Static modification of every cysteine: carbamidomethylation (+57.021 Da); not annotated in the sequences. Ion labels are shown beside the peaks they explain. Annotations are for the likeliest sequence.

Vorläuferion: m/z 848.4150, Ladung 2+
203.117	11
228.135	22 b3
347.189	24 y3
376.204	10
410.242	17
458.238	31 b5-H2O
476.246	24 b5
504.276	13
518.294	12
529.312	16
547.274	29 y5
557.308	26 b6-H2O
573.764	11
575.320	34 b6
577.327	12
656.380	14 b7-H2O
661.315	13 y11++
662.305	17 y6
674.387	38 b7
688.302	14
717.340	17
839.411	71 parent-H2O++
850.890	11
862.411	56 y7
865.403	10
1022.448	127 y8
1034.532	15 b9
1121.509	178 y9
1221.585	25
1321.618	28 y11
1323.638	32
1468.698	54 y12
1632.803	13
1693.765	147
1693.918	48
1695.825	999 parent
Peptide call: VGAFTVVCK(lac)DAEEAK
Conf.: fair

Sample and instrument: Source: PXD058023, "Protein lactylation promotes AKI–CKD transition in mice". The specimen is from Mus musculus. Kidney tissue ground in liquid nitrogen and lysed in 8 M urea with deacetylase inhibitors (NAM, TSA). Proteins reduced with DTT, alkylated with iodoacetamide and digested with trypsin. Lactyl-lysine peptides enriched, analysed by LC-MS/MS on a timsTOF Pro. Conditions of this sample: material: kidney. The digest was prepared with trypsin. The instrument in this experiment was timsTOF Pro. Note that fragments of known charge are reported as if singly charged.